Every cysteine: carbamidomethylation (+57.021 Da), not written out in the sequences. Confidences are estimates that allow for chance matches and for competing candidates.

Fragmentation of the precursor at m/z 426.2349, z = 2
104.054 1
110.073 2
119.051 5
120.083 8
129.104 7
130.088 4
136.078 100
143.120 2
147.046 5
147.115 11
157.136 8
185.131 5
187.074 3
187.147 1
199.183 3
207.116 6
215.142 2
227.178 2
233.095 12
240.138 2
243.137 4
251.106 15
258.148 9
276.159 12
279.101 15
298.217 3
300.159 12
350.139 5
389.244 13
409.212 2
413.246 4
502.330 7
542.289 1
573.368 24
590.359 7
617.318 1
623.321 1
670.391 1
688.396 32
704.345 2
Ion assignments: 147.115: y1 +K, 276.159: y2 +E, 389.244: y3 +L, 502.330: y4 +L, 573.368: y5 +A, 688.396: y6 +D, 279.101: b2 +YD, 350.139: b3 +A, 129.104: y1-H2O, 130.088: y1-NH3, 258.148: y2-H2O, 670.391: y6-H2O, 251.106: a2, 157.136: int(AL-CO), 185.131: int(AL), 187.074: int(DA), 199.183: int(LL-CO), 215.142: int(LE-CO), 227.178: int(LL), 243.137: int(LE), 298.217: int(ALL), 300.159: int(DAL), 413.246: int(DALL), 136.078: immonium Y
Peptide call: YDALLEK
P(correct): 99%
Modified residues: none
Theoretical neutral mass: 850.4436 Da
Error: +13.6 ppm
Intensity explained: 83%
Neutral mass: 850.455 Da
Order not fixed by the main ion series: none

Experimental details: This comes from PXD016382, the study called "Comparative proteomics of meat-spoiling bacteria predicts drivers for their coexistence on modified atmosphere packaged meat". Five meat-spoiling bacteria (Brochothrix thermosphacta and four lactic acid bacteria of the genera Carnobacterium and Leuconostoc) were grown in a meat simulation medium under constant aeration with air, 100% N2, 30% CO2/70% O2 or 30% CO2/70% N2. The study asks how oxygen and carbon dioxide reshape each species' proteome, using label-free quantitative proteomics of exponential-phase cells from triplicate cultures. Recorded for this sample: material: bacterial cells; medium: meat simulation medium; time: exponential growth phase. Proteins were digested with trypsin. Fragmentation by HCD; spectra measured on Q Exactive HF-X.